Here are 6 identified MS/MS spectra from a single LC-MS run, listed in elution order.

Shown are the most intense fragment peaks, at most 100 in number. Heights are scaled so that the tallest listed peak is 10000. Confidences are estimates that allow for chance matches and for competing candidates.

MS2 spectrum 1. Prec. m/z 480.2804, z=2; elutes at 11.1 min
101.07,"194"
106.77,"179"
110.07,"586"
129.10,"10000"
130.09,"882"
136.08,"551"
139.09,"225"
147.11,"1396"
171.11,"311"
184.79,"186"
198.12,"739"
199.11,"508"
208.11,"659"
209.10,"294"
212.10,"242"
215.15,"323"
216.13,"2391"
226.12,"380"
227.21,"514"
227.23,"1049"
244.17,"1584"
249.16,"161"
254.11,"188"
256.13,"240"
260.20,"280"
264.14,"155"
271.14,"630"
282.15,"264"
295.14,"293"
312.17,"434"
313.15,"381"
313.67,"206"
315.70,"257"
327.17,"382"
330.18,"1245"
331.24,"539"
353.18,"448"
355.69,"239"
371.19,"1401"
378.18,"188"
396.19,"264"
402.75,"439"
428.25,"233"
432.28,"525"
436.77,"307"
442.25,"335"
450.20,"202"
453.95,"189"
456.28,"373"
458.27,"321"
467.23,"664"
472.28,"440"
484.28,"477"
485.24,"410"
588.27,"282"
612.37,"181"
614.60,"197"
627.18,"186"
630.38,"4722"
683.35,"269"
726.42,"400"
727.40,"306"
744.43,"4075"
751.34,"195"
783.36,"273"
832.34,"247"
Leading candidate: SKNPTTAIK
Posterior probability: 99%
Modifications: none | Calculated monoisotopic mass: 958.5447 Da | Matched intensity: 68% | Bond coverage: 7 of 8
What each peak is: y1 147.11, y2 260.20, y3 331.24, y4 432.28, y6 630.38, y6^2 315.70, y7 744.43, y8^2 436.77, b2 216.13, b3 330.18, y1-H2O 129.10, y1-NH3 130.09, y6-H2O 612.37, y7-H2O 726.42, y7-NH3 727.40, y8-NH3^2 428.25, b2-H2O 198.12, b2-NH3 199.11, b3-H2O 312.17, b3-NH3 313.15, b5-NH3^2 256.13, int. NP 212.10, int. PTTA 371.19, int. PTTAI 484.28

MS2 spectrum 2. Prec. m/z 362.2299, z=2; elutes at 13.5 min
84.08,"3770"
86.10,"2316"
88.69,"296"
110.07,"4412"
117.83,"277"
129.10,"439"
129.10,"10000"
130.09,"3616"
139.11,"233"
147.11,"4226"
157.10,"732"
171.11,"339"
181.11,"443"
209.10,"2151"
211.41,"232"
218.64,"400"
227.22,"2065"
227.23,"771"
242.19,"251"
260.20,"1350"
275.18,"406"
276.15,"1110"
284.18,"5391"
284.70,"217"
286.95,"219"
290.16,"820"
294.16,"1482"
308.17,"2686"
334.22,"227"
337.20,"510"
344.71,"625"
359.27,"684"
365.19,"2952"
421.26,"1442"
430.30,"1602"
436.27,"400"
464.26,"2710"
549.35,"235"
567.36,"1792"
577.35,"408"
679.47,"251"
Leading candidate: GVHAVLK
Posterior probability: 99%
Modifications: none | Calculated monoisotopic mass: 722.4439 Da | Matched intensity: 88% | Bond coverage: 5 of 6
What each peak is: y1 147.11, y2 260.20, y3 359.27, y4 430.30, y5 567.36, y5^2 284.18, b2 157.10, b3 294.16, b4 365.19, b5 464.26, b6 577.35, y1-NH3 130.09, y2-H2O 242.19, b3-H2O 276.15, a2 129.10, a4 337.20, a5 436.27, a6 549.35, int. AV 171.11, int. HA-CO 181.11, int. HA 209.10, int. VHA 308.17, int. HAVL 421.26, immonium K-NH3 84.08, immonium L/I 86.10, immonium H 110.07

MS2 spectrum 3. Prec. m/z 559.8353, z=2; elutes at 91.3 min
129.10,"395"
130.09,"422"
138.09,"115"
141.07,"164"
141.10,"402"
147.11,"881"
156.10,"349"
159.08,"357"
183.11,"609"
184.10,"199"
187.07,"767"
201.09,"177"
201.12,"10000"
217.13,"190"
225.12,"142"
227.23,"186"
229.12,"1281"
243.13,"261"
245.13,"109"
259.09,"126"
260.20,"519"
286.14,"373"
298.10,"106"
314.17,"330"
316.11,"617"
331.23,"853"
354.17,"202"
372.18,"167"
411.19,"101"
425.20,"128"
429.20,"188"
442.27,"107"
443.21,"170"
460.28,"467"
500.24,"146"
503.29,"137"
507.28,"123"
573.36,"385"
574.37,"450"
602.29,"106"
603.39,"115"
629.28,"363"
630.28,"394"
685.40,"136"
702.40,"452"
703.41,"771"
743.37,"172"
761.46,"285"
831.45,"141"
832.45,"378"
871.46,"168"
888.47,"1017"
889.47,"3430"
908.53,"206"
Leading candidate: IPFSAPFLVK
Posterior probability: 90%
Modifications: none | Calculated monoisotopic mass: 1117.6536 Da | Matched intensity: 8% | Bond coverage: 5 of 9
What each peak is: y1 147.11, y5 603.39, y7 761.46, y8 908.53, y9^2 503.29, y1-H2O 129.10, y1-NH3 130.09

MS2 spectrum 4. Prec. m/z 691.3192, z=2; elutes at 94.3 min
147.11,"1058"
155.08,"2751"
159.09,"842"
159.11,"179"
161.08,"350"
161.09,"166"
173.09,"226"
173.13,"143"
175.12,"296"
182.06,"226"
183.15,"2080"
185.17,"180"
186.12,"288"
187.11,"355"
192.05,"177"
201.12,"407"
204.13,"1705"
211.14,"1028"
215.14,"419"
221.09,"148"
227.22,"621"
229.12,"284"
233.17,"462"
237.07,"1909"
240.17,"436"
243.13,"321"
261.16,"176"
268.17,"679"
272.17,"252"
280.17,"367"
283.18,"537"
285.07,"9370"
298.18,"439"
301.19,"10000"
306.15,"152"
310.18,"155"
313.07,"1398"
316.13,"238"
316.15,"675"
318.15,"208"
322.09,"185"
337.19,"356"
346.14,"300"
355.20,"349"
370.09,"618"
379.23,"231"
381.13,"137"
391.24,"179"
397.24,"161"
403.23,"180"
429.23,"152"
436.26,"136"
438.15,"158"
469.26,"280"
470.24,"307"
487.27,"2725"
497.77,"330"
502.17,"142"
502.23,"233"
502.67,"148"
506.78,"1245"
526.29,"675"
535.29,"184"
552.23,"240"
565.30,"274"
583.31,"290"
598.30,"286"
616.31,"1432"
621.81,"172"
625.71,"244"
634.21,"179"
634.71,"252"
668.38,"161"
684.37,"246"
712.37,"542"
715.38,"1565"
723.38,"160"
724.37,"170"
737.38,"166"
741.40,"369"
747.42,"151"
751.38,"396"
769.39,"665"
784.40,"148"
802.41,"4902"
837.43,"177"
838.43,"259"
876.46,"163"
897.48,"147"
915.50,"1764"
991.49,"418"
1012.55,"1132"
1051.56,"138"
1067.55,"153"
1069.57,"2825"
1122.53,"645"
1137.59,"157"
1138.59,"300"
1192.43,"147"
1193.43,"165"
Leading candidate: C[+45.9877]YGPLSVEWPGK
Posterior probability: 90%
What each peak is: y1 147.11, y2 204.13, y3 301.19, y4 487.27, y5 616.31, y6 715.38, y7 802.41, y8 915.50, y9 1012.55, y9^2 506.78, y10 1069.57, y10^2 535.29, b2 313.07, b3 370.09, y2-H2O 186.12, y2-NH3 187.11, y3-H2O 283.18, y4-H2O 469.26, y4-NH3 470.24, y5-H2O 598.30, y7-H2O 784.40, y8-H2O 897.48, y9-H2O^2 497.77, y10-H2O 1051.56, y10-H2O^2 526.29, a2 285.07, int. GP 155.08, int. LS-CO 173.13, int. PL-CO 183.15, int. LS 201.12, int. PL 211.14, int. YG 221.09, int. VE 229.12, int. GPL 268.17, int. PLS-H2O 280.17, int. PLS 298.18, int. EW 316.13, int. SVE 316.15, int. YGP 318.15, int. GPLS 355.20, int. PLSV 397.24, int. LSVE 429.23, int. SVEW 502.23, int. PLSVEW 712.37, immonium W 159.09

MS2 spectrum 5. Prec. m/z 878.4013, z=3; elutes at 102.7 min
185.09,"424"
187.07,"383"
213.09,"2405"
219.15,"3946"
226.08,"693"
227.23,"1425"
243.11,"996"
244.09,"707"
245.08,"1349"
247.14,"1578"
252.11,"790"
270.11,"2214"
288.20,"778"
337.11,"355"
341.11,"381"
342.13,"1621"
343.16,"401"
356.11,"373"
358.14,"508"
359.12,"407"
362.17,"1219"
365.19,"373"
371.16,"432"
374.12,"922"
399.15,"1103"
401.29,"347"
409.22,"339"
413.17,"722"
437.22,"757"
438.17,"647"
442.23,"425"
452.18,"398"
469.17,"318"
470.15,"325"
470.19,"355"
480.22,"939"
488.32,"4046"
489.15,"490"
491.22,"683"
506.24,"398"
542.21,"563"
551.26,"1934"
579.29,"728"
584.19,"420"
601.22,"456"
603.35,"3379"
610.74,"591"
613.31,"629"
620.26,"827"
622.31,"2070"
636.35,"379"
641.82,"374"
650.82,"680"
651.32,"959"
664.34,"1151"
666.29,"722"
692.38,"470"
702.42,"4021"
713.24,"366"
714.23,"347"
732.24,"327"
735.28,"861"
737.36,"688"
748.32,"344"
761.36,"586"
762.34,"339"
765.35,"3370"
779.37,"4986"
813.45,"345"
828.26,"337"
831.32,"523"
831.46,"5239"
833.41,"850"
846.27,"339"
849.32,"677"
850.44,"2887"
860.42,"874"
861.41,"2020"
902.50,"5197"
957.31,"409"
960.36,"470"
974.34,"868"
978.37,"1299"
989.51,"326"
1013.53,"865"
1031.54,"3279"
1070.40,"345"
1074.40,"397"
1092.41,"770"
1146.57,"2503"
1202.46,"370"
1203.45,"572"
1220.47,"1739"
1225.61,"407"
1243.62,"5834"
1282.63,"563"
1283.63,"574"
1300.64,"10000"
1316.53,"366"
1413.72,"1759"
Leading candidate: FVDEEDGGENQLGPDEAEVDSLIR
Posterior probability: 99%
Modifications: none | Calculated monoisotopic mass: 2632.1776 Da | Matched intensity: 69% | Bond coverage: 20 of 23
What each peak is: y2 288.20, y3 401.29, y4 488.32, y5 603.35, y6 702.42, y7 831.46, y8 902.50, y9 1031.54, y10 1146.57, y11 1243.62, y11^2 622.31, y12 1300.64, y12^2 650.82, y13 1413.72, b2 247.14, b3 362.17, b4 491.22, b5 620.26, b6 735.28, b8 849.32, b9 978.37, b10 1092.41, b11 1220.47, y7-H2O 813.45, y9-H2O 1013.53, y11-H2O 1225.61, y11-H2O^2 613.31, y12-H2O 1282.63, y12-NH3 1283.63, y12-H2O^2 641.82, b8-H2O 831.32, b9-H2O 960.36, b10-H2O 1074.40, b11-H2O 1202.46, b11-NH3 1203.45, b12-NH3 1316.53, a2 219.15, int. PD-CO 185.09, int. GE 187.07, int. PD 213.09, int. EN-H2O 226.08, int. NQ 243.11, int. EN 244.09, int. DE 245.08, int. GPD 270.11, int. PDE 342.13, int. DEE-H2O 356.11, int. GGEN 358.14, int. EDGG 359.12, int. DEE 374.12, int. GPDE 399.15, int. PDEA 413.17, int. DEED 489.15, int. PDEAE 542.21

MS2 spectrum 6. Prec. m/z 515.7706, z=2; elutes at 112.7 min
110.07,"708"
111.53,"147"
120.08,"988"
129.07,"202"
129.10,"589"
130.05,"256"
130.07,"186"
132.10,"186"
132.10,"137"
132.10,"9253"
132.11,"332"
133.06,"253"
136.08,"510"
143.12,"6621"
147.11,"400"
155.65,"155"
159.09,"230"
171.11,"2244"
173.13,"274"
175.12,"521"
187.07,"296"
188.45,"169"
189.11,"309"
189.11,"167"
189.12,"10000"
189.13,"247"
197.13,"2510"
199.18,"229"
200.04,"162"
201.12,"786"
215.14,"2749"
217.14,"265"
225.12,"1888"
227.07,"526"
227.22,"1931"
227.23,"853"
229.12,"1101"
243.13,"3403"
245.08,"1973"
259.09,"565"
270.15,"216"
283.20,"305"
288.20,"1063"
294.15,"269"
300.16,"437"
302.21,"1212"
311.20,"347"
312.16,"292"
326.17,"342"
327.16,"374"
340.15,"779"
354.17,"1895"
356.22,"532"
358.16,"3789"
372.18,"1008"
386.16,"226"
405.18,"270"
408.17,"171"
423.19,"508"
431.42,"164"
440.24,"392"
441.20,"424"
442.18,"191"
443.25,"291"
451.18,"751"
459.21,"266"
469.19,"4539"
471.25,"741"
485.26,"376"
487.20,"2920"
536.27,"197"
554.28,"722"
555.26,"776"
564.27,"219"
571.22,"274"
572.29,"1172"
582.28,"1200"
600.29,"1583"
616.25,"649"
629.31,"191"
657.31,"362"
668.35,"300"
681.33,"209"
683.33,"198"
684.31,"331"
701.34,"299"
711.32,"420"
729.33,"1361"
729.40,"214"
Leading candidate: ELEDLELGL
Posterior probability: 99%
Modifications: none | Calculated monoisotopic mass: 1029.5230 Da | Matched intensity: 64% | Bond coverage: 7 of 8
What each peak is: y1 132.10, y2 189.12, y3 302.21, b2 243.13, b3 372.18, b4 487.20, b5 600.29, b6 729.33, y2-H2O 171.11, b2-H2O 225.12, b3-H2O 354.17, b4-H2O 469.19, b5-H2O 582.28, b6-H2O 711.32, a2 215.14, a4 459.21, a5 572.29, a6 701.34, int. DL-CO 201.12, int. ED-H2O 227.07, int. DL 229.12, int. ED 245.08, int. ELG 300.16, int. LED-H2O 340.15, int. LEL 356.22, int. LED 358.16, int. LEDL 471.25

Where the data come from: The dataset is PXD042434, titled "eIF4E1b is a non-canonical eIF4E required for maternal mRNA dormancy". The sample material stems from Danio rerio. The study asks how the germline-specific cap-binding protein eIF4E1b stores and represses maternal mRNAs in zebrafish. Interaction partners were identified by anti-GFP immunoprecipitation with mass spectrometry from oocytes and embryos expressing GFP-tagged eIF4E1b or eIF4E1c, with wild-type lysates as bead controls. TMT proteomics of embryo stages and proteomics of mutant gonads were also performed. The protease used was trypsin. The experiment used HCD for fragmentation.